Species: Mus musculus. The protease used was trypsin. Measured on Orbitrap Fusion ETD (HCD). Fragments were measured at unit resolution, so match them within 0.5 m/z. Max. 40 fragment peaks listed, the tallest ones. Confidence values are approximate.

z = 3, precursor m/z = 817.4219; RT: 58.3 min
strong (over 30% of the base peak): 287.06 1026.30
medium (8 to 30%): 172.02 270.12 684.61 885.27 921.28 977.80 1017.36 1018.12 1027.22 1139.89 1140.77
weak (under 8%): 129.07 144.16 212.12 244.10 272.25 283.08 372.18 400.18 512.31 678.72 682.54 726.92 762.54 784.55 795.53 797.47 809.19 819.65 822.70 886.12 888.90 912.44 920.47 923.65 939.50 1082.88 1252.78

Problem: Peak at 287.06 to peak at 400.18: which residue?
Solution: A residue mass of 113.08, that of leucine or isoleucine (L/I), matches the observed gap of 113.12.

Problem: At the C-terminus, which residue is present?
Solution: Arginine [R].

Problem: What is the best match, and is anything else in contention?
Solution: [Carbamyl]-QDLPNAMNAAEITDKLGLHSLR
Match probability: 90%

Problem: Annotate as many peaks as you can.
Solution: 172.02 is b1; 270.12 is b2-NH3 or y2-H2O; 287.06 is b2; 372.18 is a3; 400.18 is b3; 512.31 is y4; 684.61 is y19^3; 726.92 is y13^2; 762.54 is y14^2; 795.53 is y7; 885.27 is y16^2 or b16^2; 920.47 is y17^2; 923.65 is y8; 977.80 is y18^2; 1017.36 is y19-H2O^2; 1026.30 is y19^2; 1082.88 is y20^2; 1139.89 is y10; 1140.77 is y10 iso1; 1252.78 is y11

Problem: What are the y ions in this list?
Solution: y4, y7, y8, y10, y11, y13, y14, y17, y18, y19 and y20.

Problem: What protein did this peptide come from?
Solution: ADP-ribosylation factor 1 (Arf1, P84078), residues 128 to 149 (shared; other genes: 2).

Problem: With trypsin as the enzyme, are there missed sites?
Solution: Uncut after K15; total 1.